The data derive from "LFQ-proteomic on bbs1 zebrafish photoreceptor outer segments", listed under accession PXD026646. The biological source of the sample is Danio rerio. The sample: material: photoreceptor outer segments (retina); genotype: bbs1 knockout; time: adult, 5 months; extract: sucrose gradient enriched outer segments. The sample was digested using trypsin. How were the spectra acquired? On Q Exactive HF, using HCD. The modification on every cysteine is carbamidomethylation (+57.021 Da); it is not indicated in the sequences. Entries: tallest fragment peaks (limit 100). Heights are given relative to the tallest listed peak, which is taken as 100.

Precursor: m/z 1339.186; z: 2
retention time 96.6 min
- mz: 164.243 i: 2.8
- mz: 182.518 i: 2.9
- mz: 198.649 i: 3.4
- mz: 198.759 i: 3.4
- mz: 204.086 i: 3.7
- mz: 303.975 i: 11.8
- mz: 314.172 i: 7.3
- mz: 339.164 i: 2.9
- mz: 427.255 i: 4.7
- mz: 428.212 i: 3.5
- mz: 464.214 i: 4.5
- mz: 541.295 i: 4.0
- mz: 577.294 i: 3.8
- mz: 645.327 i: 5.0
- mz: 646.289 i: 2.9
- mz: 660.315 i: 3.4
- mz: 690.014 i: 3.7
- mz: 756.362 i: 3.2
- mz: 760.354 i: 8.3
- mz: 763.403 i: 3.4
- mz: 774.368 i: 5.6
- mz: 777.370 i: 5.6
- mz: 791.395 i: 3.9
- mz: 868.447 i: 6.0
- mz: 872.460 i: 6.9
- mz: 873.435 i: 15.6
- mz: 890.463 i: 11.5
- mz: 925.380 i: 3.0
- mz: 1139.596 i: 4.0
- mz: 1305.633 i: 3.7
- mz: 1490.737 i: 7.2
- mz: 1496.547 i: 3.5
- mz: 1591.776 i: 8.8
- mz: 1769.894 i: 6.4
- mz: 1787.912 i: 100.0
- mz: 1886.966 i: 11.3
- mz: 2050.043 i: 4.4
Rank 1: LAELNSYVPVTSYTGTLTNEYLTK
Assignment confidence: highly likely
Elemental formula: C121H189N27O41 | Theoretical neutral mass: 2676.3534 Da | Protein match: E1 ubiquitin-activating enzyme (uba1, A0A8M2B975) | Organism: Danio rerio | Observed mass: 2676.357 Da
Interpreted peaks: {"868.447": "y7", "1139.596": "y10", "1490.737": "y13", "1591.776": "y14", "1787.912": "y16", "1886.966": "y17", "2050.043": "y18", "314.172": "b3", "427.255": "b4", "541.295": "b5", "791.395": "b7", "890.463": "b8", "1769.894": "y16-H2O", "774.368": "b7-NH3", "872.460": "b8-H2O", "873.435": "b8-NH3", "763.403": "a7", "428.212": "int AELN", "464.214": "int NSYV"}